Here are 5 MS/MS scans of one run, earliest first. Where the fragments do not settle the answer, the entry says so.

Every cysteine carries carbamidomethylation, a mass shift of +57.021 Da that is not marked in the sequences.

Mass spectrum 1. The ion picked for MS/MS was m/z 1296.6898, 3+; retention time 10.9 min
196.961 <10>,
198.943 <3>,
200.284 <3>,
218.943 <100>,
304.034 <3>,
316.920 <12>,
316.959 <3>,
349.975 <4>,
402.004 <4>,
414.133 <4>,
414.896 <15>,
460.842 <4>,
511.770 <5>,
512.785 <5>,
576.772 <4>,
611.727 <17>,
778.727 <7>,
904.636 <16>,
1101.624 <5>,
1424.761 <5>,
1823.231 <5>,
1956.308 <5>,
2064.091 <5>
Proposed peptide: unidentified
Neutral mass: 3887.048 Da

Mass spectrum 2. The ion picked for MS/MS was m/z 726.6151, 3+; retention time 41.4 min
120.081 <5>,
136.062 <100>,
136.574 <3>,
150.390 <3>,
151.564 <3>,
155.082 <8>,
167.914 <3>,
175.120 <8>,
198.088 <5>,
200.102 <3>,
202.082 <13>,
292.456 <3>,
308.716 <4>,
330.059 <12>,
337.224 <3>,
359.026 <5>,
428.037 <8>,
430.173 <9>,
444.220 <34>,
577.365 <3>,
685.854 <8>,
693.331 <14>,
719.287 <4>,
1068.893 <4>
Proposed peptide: no reliable match
Neutral mass: 2176.823 Da

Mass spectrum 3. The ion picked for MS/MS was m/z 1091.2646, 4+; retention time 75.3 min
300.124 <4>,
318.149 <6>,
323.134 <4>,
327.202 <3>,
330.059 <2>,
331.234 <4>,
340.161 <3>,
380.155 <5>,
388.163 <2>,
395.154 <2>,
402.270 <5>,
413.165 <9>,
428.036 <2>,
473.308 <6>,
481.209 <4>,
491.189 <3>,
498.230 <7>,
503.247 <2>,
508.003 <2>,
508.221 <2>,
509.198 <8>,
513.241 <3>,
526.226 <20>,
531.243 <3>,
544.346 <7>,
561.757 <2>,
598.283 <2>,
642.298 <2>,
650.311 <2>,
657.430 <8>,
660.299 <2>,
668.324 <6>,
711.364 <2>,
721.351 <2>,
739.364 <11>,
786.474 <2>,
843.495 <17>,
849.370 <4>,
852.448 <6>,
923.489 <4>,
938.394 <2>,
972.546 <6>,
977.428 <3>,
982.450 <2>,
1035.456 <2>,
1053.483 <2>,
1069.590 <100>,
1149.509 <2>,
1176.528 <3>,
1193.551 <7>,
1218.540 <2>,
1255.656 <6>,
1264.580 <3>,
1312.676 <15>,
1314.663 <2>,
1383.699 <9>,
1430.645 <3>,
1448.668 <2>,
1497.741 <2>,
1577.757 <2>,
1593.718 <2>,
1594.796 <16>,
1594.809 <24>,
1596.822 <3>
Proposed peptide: TSEGGVFNNAAQVWNHTFYWNCLAPNAGGEPEGELAAAIAK
Match confidence: very likely
Other possibilities: none in contention
Matched intensity: 62%
Cleavages seen: 15 of 40
Neutral mass: 4361.029 Da
Fragment annotation:
300.124 <4> <n/a>,
318.149 <6> <n/a>,
323.134 <4> <n/a>,
327.202 <3> <int(LAAA)>,
330.059 <2> <n/a>,
331.234 <4> <y3>,
340.161 <3> <int(PNAG)>,
380.155 <5> <n/a>,
388.163 <2> <int(NCL)>,
395.154 <2> <n/a>,
402.270 <5> <y4>,
413.165 <9> <int(GEPE)>,
428.036 <2> <n/a>,
473.308 <6> <y5>,
481.209 <4> <n/a>,
491.189 <3> <n/a>,
498.230 <7> <n/a>,
503.247 <2> <a6>,
508.003 <2> <n/a>,
508.221 <2> <n/a>,
509.198 <8> <n/a>,
513.241 <3> <n/a>,
526.226 <20> <int(PNAGGE)>,
531.243 <3> <b6>,
544.346 <7> <y6>,
561.757 <2> <n/a>,
598.283 <2> <n/a>,
642.298 <2> <n/a>,
650.311 <2> <n/a>,
657.430 <8> <y7>,
660.299 <2> <b7-H2O>,
668.324 <6> <n/a>,
711.364 <2> <n/a>,
721.351 <2> <n/a>,
739.364 <11> <n/a>,
786.474 <2> <y8>,
843.495 <17> <y9>,
849.370 <4> <n/a>,
852.448 <6> <n/a>,
923.489 <4> <n/a>,
938.394 <2> <n/a>,
972.546 <6> <y10>,
977.428 <3> <b10>,
982.450 <2> <n/a>,
1035.456 <2> <n/a>,
1053.483 <2> <b19-H2O^2+>,
1069.590 <100> <y11>,
1149.509 <2> <n/a>,
1176.528 <3> <b12>,
1193.551 <7> <n/a>,
1218.540 <2> <n/a>,
1255.656 <6> <y13>,
1264.580 <3> <n/a>,
1312.676 <15> <y14>,
1314.663 <2> <n/a>,
1383.699 <9> <n/a>,
1430.645 <3> <n/a>,
1448.668 <2> <n/a>,
1497.741 <2> <n/a>,
1577.757 <2> <n/a>,
1593.718 <2> <n/a>,
1594.796 <16> <n/a>,
1594.809 <24> <y17>,
1596.822 <3> <n/a>

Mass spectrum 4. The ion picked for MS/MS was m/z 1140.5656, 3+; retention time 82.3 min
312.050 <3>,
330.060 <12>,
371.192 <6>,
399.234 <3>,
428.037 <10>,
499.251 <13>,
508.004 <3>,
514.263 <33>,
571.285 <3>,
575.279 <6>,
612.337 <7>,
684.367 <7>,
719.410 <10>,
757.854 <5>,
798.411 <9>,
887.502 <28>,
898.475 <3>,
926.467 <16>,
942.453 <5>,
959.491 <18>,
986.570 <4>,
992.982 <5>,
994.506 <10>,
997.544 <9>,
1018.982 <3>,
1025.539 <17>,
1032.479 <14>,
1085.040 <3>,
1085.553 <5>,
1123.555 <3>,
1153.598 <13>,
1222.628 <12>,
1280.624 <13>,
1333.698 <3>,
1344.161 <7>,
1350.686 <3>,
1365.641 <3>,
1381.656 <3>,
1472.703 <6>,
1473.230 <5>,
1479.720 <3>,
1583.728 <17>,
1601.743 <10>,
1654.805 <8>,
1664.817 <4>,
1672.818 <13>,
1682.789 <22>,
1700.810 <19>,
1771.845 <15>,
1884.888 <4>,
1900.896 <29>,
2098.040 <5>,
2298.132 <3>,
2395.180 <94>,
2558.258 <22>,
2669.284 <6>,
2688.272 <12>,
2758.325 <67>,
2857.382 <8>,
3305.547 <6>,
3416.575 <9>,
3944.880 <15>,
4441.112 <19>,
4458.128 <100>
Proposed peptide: QAEKIATTVRSGNYSEAVSSYLNAGMSEQISK
Match confidence: toss-up
Other possibilities: none in contention
Neutral mass: 3418.675 Da
Fragment annotation:
312.050 <3> <n/a>,
330.060 <12> <n/a>,
371.192 <6> <n/a>,
399.234 <3> <n/a>,
428.037 <10> <n/a>,
499.251 <13> <n/a>,
508.004 <3> <n/a>,
514.263 <33> <n/a>,
571.285 <3> <n/a>,
575.279 <6> <n/a>,
612.337 <7> <n/a>,
684.367 <7> <n/a>,
719.410 <10> <n/a>,
757.854 <5> <y14^2+>,
798.411 <9> <n/a>,
887.502 <28> <n/a>,
898.475 <3> <n/a>,
926.467 <16> <n/a>,
942.453 <5> <y18-NH3^2+>,
959.491 <18> <n/a>,
986.570 <4> <n/a>,
992.982 <5> <n/a>,
994.506 <10> <n/a>,
997.544 <9> <n/a>,
1018.982 <3> <n/a>,
1025.539 <17> <n/a>,
1032.479 <14> <y19^2+>,
1085.040 <3> <n/a>,
1085.553 <5> <n/a>,
1123.555 <3> <n/a>,
1153.598 <13> <n/a>,
1222.628 <12> <n/a>,
1280.624 <13> <y24-NH3^2+>,
1333.698 <3> <n/a>,
1344.161 <7> <n/a>,
1350.686 <3> <n/a>,
1365.641 <3> <n/a>,
1381.656 <3> <y26-NH3^2+>,
1472.703 <6> <n/a>,
1473.230 <5> <b28^2+>,
1479.720 <3> <n/a>,
1583.728 <17> <n/a>,
1601.743 <10> <n/a>,
1654.805 <8> <n/a>,
1664.817 <4> <n/a>,
1672.818 <13> <n/a>,
1682.789 <22> <n/a>,
1700.810 <19> <n/a>,
1771.845 <15> <n/a>,
1884.888 <4> <n/a>,
1900.896 <29> <y18>,
2098.040 <5> <n/a>,
2298.132 <3> <n/a>,
2395.180 <94> <n/a>,
2558.258 <22> <n/a>,
2669.284 <6> <n/a>,
2688.272 <12> <n/a>,
2758.325 <67> <n/a>,
2857.382 <8> <n/a>,
3305.547 <6> <n/a>,
3416.575 <9> <n/a>,
3944.880 <15> <n/a>,
4441.112 <19> <n/a>,
4458.128 <100> <n/a>

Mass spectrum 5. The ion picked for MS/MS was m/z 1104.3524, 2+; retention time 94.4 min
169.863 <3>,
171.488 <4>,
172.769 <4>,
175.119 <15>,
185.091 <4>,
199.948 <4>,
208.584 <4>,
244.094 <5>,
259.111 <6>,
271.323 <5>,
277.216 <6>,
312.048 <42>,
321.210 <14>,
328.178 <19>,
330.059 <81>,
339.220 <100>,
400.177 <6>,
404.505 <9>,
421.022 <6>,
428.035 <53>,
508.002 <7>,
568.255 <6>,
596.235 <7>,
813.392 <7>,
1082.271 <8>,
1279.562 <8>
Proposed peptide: no reliable match
Neutral mass: 2206.690 Da

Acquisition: Runs appear to be phosphoproteomic analyses (HAMMOC phosphopeptide enrichment) of Klebsiella pneumoniae and a magA-related sample. Phosphopeptide enrichment by HAMMOC; proteomics LC-MS/MS processed with MaxQuant. Proteolysis: trypsin.